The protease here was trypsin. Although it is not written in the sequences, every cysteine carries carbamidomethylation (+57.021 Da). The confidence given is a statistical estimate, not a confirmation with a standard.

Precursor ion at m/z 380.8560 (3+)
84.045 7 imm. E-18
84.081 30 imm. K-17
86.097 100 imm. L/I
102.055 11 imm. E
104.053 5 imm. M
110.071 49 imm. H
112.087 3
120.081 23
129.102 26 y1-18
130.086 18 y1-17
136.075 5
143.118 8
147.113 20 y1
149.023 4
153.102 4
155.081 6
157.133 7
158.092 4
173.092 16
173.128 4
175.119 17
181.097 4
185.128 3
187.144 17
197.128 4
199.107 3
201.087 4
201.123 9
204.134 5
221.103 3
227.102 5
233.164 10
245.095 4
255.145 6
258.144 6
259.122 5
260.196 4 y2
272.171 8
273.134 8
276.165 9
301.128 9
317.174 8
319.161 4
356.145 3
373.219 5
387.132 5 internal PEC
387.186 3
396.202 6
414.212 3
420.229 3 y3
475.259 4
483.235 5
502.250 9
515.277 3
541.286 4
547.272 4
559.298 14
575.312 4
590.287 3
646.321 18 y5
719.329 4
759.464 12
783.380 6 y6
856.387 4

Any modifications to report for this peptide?
Yes, specifically oxidation on M3.

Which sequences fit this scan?
IPM(+15.99)HPECLK
Reliability: 0.99

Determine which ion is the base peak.
Peak at m/z 86.097, assigned imm. L/I: the immonium ion of leucine or isoleucine.